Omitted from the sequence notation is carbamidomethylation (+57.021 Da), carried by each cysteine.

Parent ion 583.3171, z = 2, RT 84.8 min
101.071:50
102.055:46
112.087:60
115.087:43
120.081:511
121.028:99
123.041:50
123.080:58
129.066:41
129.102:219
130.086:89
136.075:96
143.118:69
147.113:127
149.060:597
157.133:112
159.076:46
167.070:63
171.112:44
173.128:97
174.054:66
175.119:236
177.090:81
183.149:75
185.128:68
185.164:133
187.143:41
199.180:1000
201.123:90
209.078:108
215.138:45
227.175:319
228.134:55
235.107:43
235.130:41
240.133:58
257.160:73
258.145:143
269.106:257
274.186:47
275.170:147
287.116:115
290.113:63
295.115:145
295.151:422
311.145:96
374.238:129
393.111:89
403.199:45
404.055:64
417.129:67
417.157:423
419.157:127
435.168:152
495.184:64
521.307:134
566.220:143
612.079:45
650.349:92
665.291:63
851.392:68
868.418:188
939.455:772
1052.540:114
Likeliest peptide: LLAW[+31.9898]EFVQK
Est. probability: 90%
Could also be: nothing close
Molecular formula: C56H84N12O15 | Calculated mass: 1164.6179 Da | Precursor mass error: +1.5 ppm | Bond coverage: 8 of 8 | Protein match: Aminopeptidase N (ANPEP, A0A2B4S1I9) | Species: Stylophora pistillata
Peak labels: {"147.113": "y1", "275.170": "y2", "374.238": "y3", "521.307": "y4", "650.349": "y5", "868.418": "y6", "939.455": "y7", "1052.540": "y8", "227.175": "b2", "129.102": "y1-H2O", "130.086": "y1-NH3", "257.160": "y2-H2O", "258.145": "y2-NH3", "851.392": "y6-NH3", "199.180": "a2", "157.133": "LA-CO internal", "185.128": "LA internal", "228.134": "VQ internal", "290.113": "AW[+31.9898] internal", "403.199": "LAW[+31.9898] internal", "419.157": "AW[+31.9898]E internal", "495.184": "W[+31.9898]EF internal", "566.220": "AW[+31.9898]EF internal", "101.071": "immonium Q", "102.055": "immonium E", "120.081": "immonium F"}

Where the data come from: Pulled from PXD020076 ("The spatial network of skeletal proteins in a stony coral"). Sample organism: Stylophora pistillata. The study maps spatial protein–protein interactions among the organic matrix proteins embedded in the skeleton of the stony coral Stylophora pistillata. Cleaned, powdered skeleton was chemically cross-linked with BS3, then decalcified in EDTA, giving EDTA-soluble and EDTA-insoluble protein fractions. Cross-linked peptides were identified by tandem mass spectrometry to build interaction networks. The peptides come from proteins digested with trypsin. Data were collected on Q Exactive HF.